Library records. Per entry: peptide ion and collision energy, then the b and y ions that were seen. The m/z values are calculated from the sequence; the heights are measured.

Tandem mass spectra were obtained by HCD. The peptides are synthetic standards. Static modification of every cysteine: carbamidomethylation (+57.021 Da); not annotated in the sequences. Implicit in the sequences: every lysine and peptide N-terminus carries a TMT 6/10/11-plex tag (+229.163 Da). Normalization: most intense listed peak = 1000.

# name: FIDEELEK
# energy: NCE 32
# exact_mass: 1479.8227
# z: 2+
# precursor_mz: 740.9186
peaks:
#1 x: 376.276 rel_int: 430 id: y1
#2 x: 377.239 rel_int: 480 id: b1
#3 x: 490.323 rel_int: 300 id: b2
#4 x: 505.318 rel_int: 240 id: y2
#5 x: 605.350 rel_int: 1000 id: b3
#6 x: 618.402 rel_int: 330 id: y3
#7 x: 734.392 rel_int: 280 id: b4
#8 x: 747.445 rel_int: 320 id: y4
#9 x: 863.435 rel_int: 420 id: b5
#10 x: 876.488 rel_int: 880 id: y5
#11 x: 976.519 rel_int: 270 id: b6
#12 x: 991.515 rel_int: 530 id: y6
#13 x: 1104.599 rel_int: 520 id: y7
#14 x: 1105.562 rel_int: 510 id: b7
//

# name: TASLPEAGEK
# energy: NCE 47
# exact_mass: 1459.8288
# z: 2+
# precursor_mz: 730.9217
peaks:
#1 x: 331.218 rel_int: 720 id: b1
#2 x: 376.276 rel_int: 400 id: y1
#3 x: 402.255 rel_int: 760 id: b2
#4 x: 489.287 rel_int: 1000 id: b3
#5 x: 505.318 rel_int: 70 id: y2
#6 x: 562.340 rel_int: 130 id: y3
#7 x: 602.371 rel_int: 150 id: b4
#8 x: 633.377 rel_int: 150 id: y4
#9 x: 699.424 rel_int: 10 id: b5
#10 x: 762.419 rel_int: 40 id: y5
#11 x: 828.466 rel_int: 30 id: b6
#12 x: 859.472 rel_int: 150 id: y6
//

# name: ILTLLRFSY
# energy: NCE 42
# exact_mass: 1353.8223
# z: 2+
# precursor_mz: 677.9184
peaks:
#1 x: 182.081 rel_int: 192 id: y1
#2 x: 269.113 rel_int: 212 id: y2
#3 x: 343.254 rel_int: 505 id: b1
#4 x: 416.182 rel_int: 30 id: y3
#5 x: 456.338 rel_int: 475 id: b2
#6 x: 470.331 rel_int: 263 id: b6 2+
#7 x: 543.865 rel_int: 30 id: b7 2+
#8 x: 557.386 rel_int: 879 id: b3
#9 x: 572.283 rel_int: 101 id: y4
#10 x: 587.381 rel_int: 121 id: b8 2+
#11 x: 670.470 rel_int: 1000 id: b4
#12 x: 685.367 rel_int: 81 id: y5
#13 x: 783.554 rel_int: 374 id: b5
#14 x: 798.451 rel_int: 121 id: y6
#15 x: 899.499 rel_int: 293 id: y7
#16 x: 1012.583 rel_int: 576 id: y8
//

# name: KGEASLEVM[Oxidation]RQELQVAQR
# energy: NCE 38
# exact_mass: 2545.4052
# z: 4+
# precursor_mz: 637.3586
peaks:
#1 x: 175.119 rel_int: 755 id: y1
#2 x: 294.218 rel_int: 143 id: b1 2+
#3 x: 303.178 rel_int: 82 id: y2
#4 x: 322.728 rel_int: 61 id: b2 2+
#5 x: 374.215 rel_int: 184 id: y3
#6 x: 387.250 rel_int: 408 id: b3 2+
#7 x: 422.768 rel_int: 163 id: b4 2+
#8 x: 466.284 rel_int: 367 id: b5 2+
#9 x: 473.283 rel_int: 184 id: y4
#10 x: 522.826 rel_int: 326 id: b6 2+
#11 x: 525.969 rel_int: 20 id: b10 3+
#12 x: 564.318 rel_int: 61 id: y9 2+
#13 x: 587.348 rel_int: 1000 id: b7 2+
#14 x: 601.342 rel_int: 224 id: y5
#15 x: 636.882 rel_int: 286 id: b8 2+
#16 x: 649.364 rel_int: 20 id: b13 3+
#17 x: 692.050 rel_int: 61 id: b14 3+
#18 x: 710.400 rel_int: 41 id: b9 2+
#19 x: 714.426 rel_int: 224 id: y6
#20 x: 791.438 rel_int: 41 id: b17 3+
#21 x: 843.468 rel_int: 102 id: y7
#22 x: 971.527 rel_int: 102 id: y8
#23 x: 973.543 rel_int: 41 id: b13 2+
#24 x: 1087.106 rel_int: 61 id: b15 2+
//

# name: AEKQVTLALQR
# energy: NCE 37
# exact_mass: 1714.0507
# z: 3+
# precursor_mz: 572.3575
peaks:
#1 x: 175.119 rel_int: 580 id: y1
#2 x: 301.207 rel_int: 80 id: b1
#3 x: 303.178 rel_int: 50 id: y2
#4 x: 394.258 rel_int: 120 id: b3 2+
#5 x: 416.262 rel_int: 50 id: y3
#6 x: 430.250 rel_int: 130 id: b2
#7 x: 458.287 rel_int: 320 id: b4 2+
#8 x: 487.299 rel_int: 100 id: y4
#9 x: 507.821 rel_int: 260 id: b5 2+
#10 x: 558.345 rel_int: 640 id: b6 2+
#11 x: 600.383 rel_int: 100 id: y5
#12 x: 614.887 rel_int: 650 id: b7 2+
#13 x: 643.411 rel_int: 170 id: y9 2+
#14 x: 650.405 rel_int: 1000 id: b8 2+
#15 x: 701.430 rel_int: 240 id: y6
#16 x: 706.948 rel_int: 230 id: b9 2+
#17 x: 707.933 rel_int: 160 id: y10 2+
#18 x: 770.977 rel_int: 280 id: b10 2+
#19 x: 800.499 rel_int: 100 id: y7
#20 x: 928.557 rel_int: 90 id: y8
//

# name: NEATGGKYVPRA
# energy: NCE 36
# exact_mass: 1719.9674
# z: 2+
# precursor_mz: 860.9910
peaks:
#1 x: 343.209 rel_int: 440 id: y3
#2 x: 344.213 rel_int: 670 id: b1
#3 x: 473.256 rel_int: 810 id: b2
#4 x: 544.293 rel_int: 390 id: b3
#5 x: 558.824 rel_int: 330 id: b7 2+
#6 x: 624.867 rel_int: 400 id: y10 2+
#7 x: 640.356 rel_int: 760 id: b8 2+
#8 x: 645.341 rel_int: 330 id: b4
#9 x: 689.388 rel_int: 250 id: y11 2+
#10 x: 689.890 rel_int: 1000 id: b9 2+
#11 x: 816.467 rel_int: 710 id: b11 2+
#12 x: 1076.641 rel_int: 310 id: y8
#13 x: 1177.689 rel_int: 380 id: y9
#14 x: 1248.726 rel_int: 680 id: y10
#15 x: 1378.773 rel_int: 340 id: b9
//

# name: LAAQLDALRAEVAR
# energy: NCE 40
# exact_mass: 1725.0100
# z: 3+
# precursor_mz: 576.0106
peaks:
#1 x: 175.119 rel_int: 650 id: y1
#2 x: 246.156 rel_int: 60 id: y2
#3 x: 343.254 rel_int: 260 id: b1
#4 x: 345.224 rel_int: 180 id: y3
#5 x: 351.206 rel_int: 30 id: y6 2+
#6 x: 407.748 rel_int: 30 id: y7 2+
#7 x: 414.291 rel_int: 320 id: b2
#8 x: 443.267 rel_int: 1000 id: y8 2+
#9 x: 474.267 rel_int: 100 id: y4
#10 x: 485.328 rel_int: 440 id: b3
#11 x: 500.780 rel_int: 20 id: y9 2+
#12 x: 545.304 rel_int: 310 id: y5
#13 x: 557.322 rel_int: 30 id: y10 2+
#14 x: 591.364 rel_int: 70 id: b9 2+
#15 x: 613.387 rel_int: 470 id: b4
#16 x: 621.352 rel_int: 30 id: y11 2+
#17 x: 626.882 rel_int: 20 id: b10 2+
#18 x: 656.870 rel_int: 90 id: y12 2+
#19 x: 691.404 rel_int: 280 id: b11 2+
#20 x: 692.389 rel_int: 240 id: y13 2+
#21 x: 726.471 rel_int: 70 id: b5
#22 x: 740.938 rel_int: 120 id: b12 2+
#23 x: 776.456 rel_int: 100 id: b13 2+
#24 x: 841.498 rel_int: 390 id: b6
#25 x: 885.526 rel_int: 40 id: y8
#26 x: 912.535 rel_int: 110 id: b7
#27 x: 1000.553 rel_int: 20 id: y9
#28 x: 1025.619 rel_int: 20 id: b8
#29 x: 1113.637 rel_int: 10 id: y10
#30 x: 1312.733 rel_int: 10 id: y12
//

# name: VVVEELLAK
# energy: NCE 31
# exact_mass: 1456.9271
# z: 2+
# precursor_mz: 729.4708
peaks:
#1 x: 329.239 rel_int: 1000 id: b1
#2 x: 376.276 rel_int: 620 id: y1
#3 x: 428.307 rel_int: 860 id: b2
#4 x: 447.313 rel_int: 770 id: y2
#5 x: 527.375 rel_int: 530 id: b3
#6 x: 560.397 rel_int: 540 id: y3
#7 x: 656.418 rel_int: 490 id: b4
#8 x: 673.481 rel_int: 490 id: y4
#9 x: 785.461 rel_int: 580 id: b5
#10 x: 802.524 rel_int: 420 id: y5
#11 x: 898.545 rel_int: 530 id: b6
#12 x: 931.566 rel_int: 540 id: y6
#13 x: 1011.629 rel_int: 530 id: b7
#14 x: 1030.635 rel_int: 640 id: y7
#15 x: 1082.666 rel_int: 290 id: b8
#16 x: 1129.703 rel_int: 860 id: y8
//

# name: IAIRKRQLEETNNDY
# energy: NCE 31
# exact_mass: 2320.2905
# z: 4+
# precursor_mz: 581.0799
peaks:
#1 x: 182.081 rel_int: 460 id: y1
#2 x: 297.108 rel_int: 180 id: y2
#3 x: 399.617 rel_int: 10 id: b6 3+
#4 x: 479.998 rel_int: 20 id: b8 3+
#5 x: 523.012 rel_int: 110 id: b9 3+
#6 x: 566.026 rel_int: 130 id: b10 3+
#7 x: 599.709 rel_int: 50 id: b11 3+
#8 x: 637.723 rel_int: 540 id: b12 3+
#9 x: 675.737 rel_int: 560 id: b13 3+
#10 x: 714.079 rel_int: 1000 id: b14 3+
#11 x: 956.081 rel_int: 10 id: b12 2+
//

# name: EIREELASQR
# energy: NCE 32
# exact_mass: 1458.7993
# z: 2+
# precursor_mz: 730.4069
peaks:
#1 x: 175.119 rel_int: 452 id: y1
#2 x: 303.178 rel_int: 32 id: y2
#3 x: 359.213 rel_int: 161 id: b1
#4 x: 390.210 rel_int: 48 id: y3
#5 x: 443.745 rel_int: 32 id: b5 2+
#6 x: 461.247 rel_int: 32 id: y4
#7 x: 472.297 rel_int: 32 id: b2
#8 x: 494.762 rel_int: 16 id: y8 2+
#9 x: 535.806 rel_int: 16 id: b7 2+
#10 x: 551.304 rel_int: 1000 id: y9 2+
#11 x: 574.331 rel_int: 210 id: y5
#12 x: 579.322 rel_int: 16 id: b8 2+
#13 x: 628.398 rel_int: 65 id: b3
#14 x: 643.351 rel_int: 145 id: b9 2+
#15 x: 703.373 rel_int: 97 id: y6
#16 x: 757.441 rel_int: 81 id: b4
#17 x: 832.416 rel_int: 113 id: y7
#18 x: 886.483 rel_int: 145 id: b5
#19 x: 999.567 rel_int: 32 id: b6
#20 x: 1070.604 rel_int: 32 id: b7
#21 x: 1101.601 rel_int: 97 id: y9
#22 x: 1157.636 rel_int: 32 id: b8
#23 x: 1285.695 rel_int: 242 id: b9
//

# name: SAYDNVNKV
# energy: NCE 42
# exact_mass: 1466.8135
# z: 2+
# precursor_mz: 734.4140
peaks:
#1 x: 317.202 rel_int: 650 id: b1
#2 x: 388.239 rel_int: 580 id: b2
#3 x: 475.344 rel_int: 330 id: y2
#4 x: 551.303 rel_int: 250 id: b3
#5 x: 589.387 rel_int: 480 id: y3
#6 x: 666.330 rel_int: 1000 id: b4
#7 x: 675.875 rel_int: 50 id: b8 2+
#8 x: 688.456 rel_int: 120 id: y4
#9 x: 780.373 rel_int: 590 id: b5
#10 x: 802.498 rel_int: 250 id: y5
#11 x: 879.441 rel_int: 220 id: b6
#12 x: 917.525 rel_int: 110 id: y6
#13 x: 993.484 rel_int: 160 id: b7
#14 x: 1080.589 rel_int: 30 id: y7
#15 x: 1151.626 rel_int: 70 id: y8
//

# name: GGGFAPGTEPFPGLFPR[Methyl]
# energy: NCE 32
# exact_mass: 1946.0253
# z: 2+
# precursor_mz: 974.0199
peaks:
#1 x: 189.135 rel_int: 70 id: y1
#2 x: 286.187 rel_int: 120 id: y2
#3 x: 287.192 rel_int: 100 id: b1
#4 x: 344.213 rel_int: 70 id: b2
#5 x: 401.235 rel_int: 140 id: b3
#6 x: 433.256 rel_int: 50 id: y3
#7 x: 546.340 rel_int: 20 id: y4
#8 x: 548.303 rel_int: 550 id: b4
#9 x: 603.361 rel_int: 10 id: y5
#10 x: 619.340 rel_int: 1000 id: b5
#11 x: 664.854 rel_int: 20 id: y12 2+
#12 x: 700.414 rel_int: 110 id: y6
#13 x: 716.393 rel_int: 20 id: b6
#14 x: 773.414 rel_int: 40 id: b7
#15 x: 847.482 rel_int: 30 id: y7
#16 x: 874.462 rel_int: 80 id: b8
#17 x: 944.535 rel_int: 290 id: y8
#18 x: 1003.505 rel_int: 290 id: b9
#19 x: 1073.578 rel_int: 40 id: y9
#20 x: 1100.557 rel_int: 10 id: b10
#21 x: 1231.647 rel_int: 30 id: y11
#22 x: 1247.626 rel_int: 90 id: b11
#23 x: 1328.700 rel_int: 220 id: y12
#24 x: 1514.784 rel_int: 20 id: b14
//